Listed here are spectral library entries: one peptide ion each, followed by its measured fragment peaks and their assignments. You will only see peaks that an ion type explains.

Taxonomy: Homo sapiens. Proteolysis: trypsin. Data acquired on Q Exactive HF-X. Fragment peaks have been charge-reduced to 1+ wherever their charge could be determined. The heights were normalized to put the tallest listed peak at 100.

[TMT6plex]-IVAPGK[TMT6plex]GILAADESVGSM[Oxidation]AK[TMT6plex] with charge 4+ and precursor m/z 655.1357
102.055[18] = Imm-E
155.082[10] = internal PG
169.097[6] = internal AP
226.119[10] = internal APG
230.171[100] = cleaved tag
245.077[9] = internal DE
297.678[9] = y3(2+)
315.260[11] = a1
343.255[15] = b1
360.700[8] = y5-18(2+)
376.276[64] = y1
442.323[15] = b2
447.313[66] = y2
513.361[27] = b3
530.351[27] = y3-64
594.350[9] = y3
617.382[9] = y4-64
674.405[44] = y5-64
738.403[26] = y5
1081.713[27] = b7
1166.804[14] = a8
1194.798[75] = b8
1307.884[61] = b9
1378.919[50] = b10
1449.957[35] = b11
1564.985[63] = b12
1694.026[43] = b13
1763.048[43] = b14-18
1781.061[38] = b14
Chance of being right: 99%